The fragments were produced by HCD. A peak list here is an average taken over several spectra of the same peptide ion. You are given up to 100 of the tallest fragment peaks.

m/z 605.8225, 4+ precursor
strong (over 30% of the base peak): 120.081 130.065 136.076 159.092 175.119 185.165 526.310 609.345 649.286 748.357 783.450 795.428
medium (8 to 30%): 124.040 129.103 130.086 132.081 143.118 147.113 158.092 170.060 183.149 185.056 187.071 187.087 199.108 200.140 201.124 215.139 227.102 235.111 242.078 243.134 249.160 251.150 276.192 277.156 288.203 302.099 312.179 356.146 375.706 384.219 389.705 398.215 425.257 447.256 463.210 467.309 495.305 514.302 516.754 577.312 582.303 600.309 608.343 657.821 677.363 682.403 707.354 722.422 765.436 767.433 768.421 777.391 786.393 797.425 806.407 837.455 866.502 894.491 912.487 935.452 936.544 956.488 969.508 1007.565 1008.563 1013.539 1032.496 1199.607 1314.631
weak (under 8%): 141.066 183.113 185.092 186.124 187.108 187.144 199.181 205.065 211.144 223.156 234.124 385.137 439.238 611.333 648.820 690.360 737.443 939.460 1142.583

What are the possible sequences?
GRAPLNWVLVN(+0.98)GETETGVTLHR
Confidence: 99%

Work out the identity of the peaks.
175.119 [y1], 312.179 [y2], 425.257 [y3], 526.310 [y4], 682.403 [y6], 783.450 [y7], 912.487 [y8], 1013.539 [y9], 1142.583 [y10], 1199.607 [y11], 600.309 [y11 2+], 1314.631 [y12], 657.821 [y12 2+], 707.354 [y13 2+], 495.305 [b5], 609.345 [b6], 795.428 [b7], 398.215 [b7 2+], 894.491 [b8], 1007.565 [b9], 611.333 [b11 2+], 158.092 [y1-NH3], 608.343 [y5-NH3], 765.436 [y7-H2O], 648.820 [y12-H2O 2+], 389.705 [b7-NH3 2+], 439.238 [b8-NH3 2+], 939.460 [b18-NH3 2+], 467.309 [a5], 767.433 [a7], 866.502 [a8], 302.099 [int. N(+0.98)GE], 159.092 [immonium W], 1008.563 [b9 13C]